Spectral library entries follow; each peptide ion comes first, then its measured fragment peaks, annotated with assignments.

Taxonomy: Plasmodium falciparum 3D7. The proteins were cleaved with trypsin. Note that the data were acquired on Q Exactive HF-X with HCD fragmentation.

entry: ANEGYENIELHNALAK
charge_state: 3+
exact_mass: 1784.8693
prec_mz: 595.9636
masses: [129.1028, 136.0762, 141.0663, 147.1134, 169.0614, 186.0880, 200.1403, 218.1509, 221.0928, 223.1565, 226.0838, 244.0936, 309.1207, 327.1310, 355.1253, 357.0698, 357.1792, 358.0692, 402.2722, 407.1567, 447.2291, 448.2430, 448.6951, 472.1861, 516.3173, 561.8169, 617.3354, 626.3375, 636.3245, 653.3743, 684.3016, 705.3456, 736.3855, 766.4641, 768.8859, 779.4344, 804.4122, 825.4211, 875.4451, 877.4818, 895.5014, 905.4753, 914.3929, 963.4810, 977.4174, 985.4248, 1008.5855, 1087.5719, 1105.5764, 1113.5095, 1122.6259, 1123.6094, 1234.6392, 1251.6615, 1254.6117, 1262.6313, 1325.6974]
heights: [0.73, 1.00, 0.52, 0.55, 0.58, 0.83, 0.27, 0.35, 0.19, 0.22, 0.21, 0.29, 0.20, 0.10, 0.27, 0.11, 0.12, 0.11, 0.12, 0.11, 0.11, 0.14, 0.09, 0.09, 0.24, 0.16, 0.16, 0.15, 0.24, 0.44, 0.13, 0.37, 0.22, 0.31, 0.20, 0.25, 0.20, 0.12, 0.11, 0.14, 0.65, 0.10, 0.11, 0.10, 0.20, 0.13, 0.16, 0.05, 0.05, 0.06, 0.15, 0.07, 0.05, 0.10, 0.07, 0.05, 0.04]
ion: ["y1-H2O", "Y immonium", null, "y1", "b2-NH3", "b2", "y2-H2O", "y2", "internal GY", null, "internal NE-H2O", "internal NE", null, null, "b4-NH3", null, "internal ENI", null, "y4", "internal YEN", null, null, null, null, "y5", "y10++", "y11-H2O++", "y11++", null, "y6", "b12-NH3++", null, "y13++", "y7", null, null, null, null, null, "y8-H2O", "y8", null, null, null, null, null, "y9", null, null, null, "y10", null, "y11-NH3", "y11", null, null, null]
Certainty: confident, 99%

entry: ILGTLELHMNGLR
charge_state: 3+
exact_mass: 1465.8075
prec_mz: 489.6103
masses: [120.0812, 129.1026, 131.0707, 149.0815, 187.1445, 199.1808, 205.1071, 214.6182, 215.1404, 223.1192, 227.1763, 254.1502, 315.1642, 339.2404, 353.1815, 364.1869, 382.7108, 418.9950, 459.2675, 473.2590, 514.2992, 541.7918, 590.3105, 606.3231, 611.8231, 620.8287, 636.3163, 677.3691, 727.3678, 764.4137, 840.4498, 969.4951, 1082.5723, 1145.7715]
heights: [0.40, 0.48, 0.72, 0.42, 0.56, 1.00, 0.17, 0.34, 0.28, 0.26, 0.18, 0.35, 0.08, 0.07, 0.08, 0.09, 0.10, 0.25, 0.21, 0.19, 0.07, 0.06, 0.49, 0.07, 0.08, 0.20, 0.17, 0.09, 0.68, 0.28, 0.31, 0.26, 0.07, 0.06]
ion: [null, null, null, null, "internal TL-CO", "a2", null, null, "internal TL", null, "b2", null, null, null, null, "y6++", null, null, "y4", null, null, "y9++", "y5", null, "y11-H2O++", "y11++", null, "y12++", "y6", null, "y7", "y8", "y9", null]
Certainty: confident, 99%

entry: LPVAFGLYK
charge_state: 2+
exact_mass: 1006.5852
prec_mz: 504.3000
masses: [70.0660, 72.0816, 84.0815, 86.0973, 89.0600, 91.0577, 120.0814, 129.1026, 136.0763, 167.0558, 169.1340, 173.1290, 211.1447, 214.9079, 268.1650, 281.0509, 282.0522, 299.0626, 301.0602, 310.1778, 344.9772, 345.9758, 360.0306, 415.0381, 416.0382, 417.0358, 447.7580, 480.2827, 585.3393, 627.3490, 653.3105, 666.3898, 684.3500, 698.3887, 765.4612, 766.4453, 768.3892, 797.4545, 800.3777, 894.5135]
heights: [0.74, 0.31, 0.19, 1.00, 0.06, 0.09, 0.36, 0.37, 0.45, 0.54, 0.72, 0.57, 0.29, 0.20, 0.13, 0.13, 0.14, 0.62, 0.23, 0.19, 0.14, 0.20, 0.13, 0.12, 0.34, 0.12, 0.38, 0.13, 0.07, 0.17, 0.06, 0.11, 0.07, 0.63, 0.12, 0.05, 0.04, 0.46, 0.04, 0.20]
ion: ["P immonium", "V immonium", "K-NH3 immonium", "L/I immonium", null, null, "F immonium", "y1-H2O", "Y immonium", null, null, null, "b2", null, "internal PVA", null, null, null, null, "y2", null, null, null, null, null, null, "y8++", "y4", "b6", "y5", null, null, null, "y6", null, null, null, "y7", null, "y8"]
Certainty: confident, 99%

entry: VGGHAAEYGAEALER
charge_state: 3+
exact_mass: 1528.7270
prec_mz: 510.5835
masses: [120.0814, 129.1028, 136.0762, 143.1183, 147.1127, 175.1196, 201.0874, 201.1241, 209.1026, 223.1085, 235.1079, 263.1038, 304.1616, 316.1124, 379.1831, 381.1412, 389.2008, 417.2453, 448.2367, 488.2847, 495.2250, 582.2694, 617.3273, 622.2947, 670.3840, 681.3360, 688.3600, 745.3822, 761.4062, 779.4298, 785.3566, 792.3980, 814.3566, 821.4489, 842.3801, 876.4383, 885.4351, 913.4184, 981.4095, 1060.5420, 1204.8990]
heights: [0.88, 1.00, 0.90, 0.47, 0.38, 0.48, 0.31, 0.14, 0.18, 0.22, 0.14, 0.15, 0.28, 0.09, 0.13, 0.07, 0.24, 0.36, 0.18, 0.90, 0.13, 0.24, 0.52, 0.33, 0.10, 0.13, 0.11, 0.25, 0.17, 0.12, 0.11, 0.09, 0.12, 0.09, 0.32, 0.13, 0.08, 0.16, 0.06, 0.07, 0.07]
ion: [null, "a2", "Y immonium", null, null, "y1", "internal AE", null, "internal HA", null, null, null, "y2", null, null, null, null, "y3", null, "y4", null, null, "y5", "b7", null, null, "y6", "y7", null, null, "b8", null, null, null, "b9", null, null, "b10", null, null, null]
Certainty: confident, 99%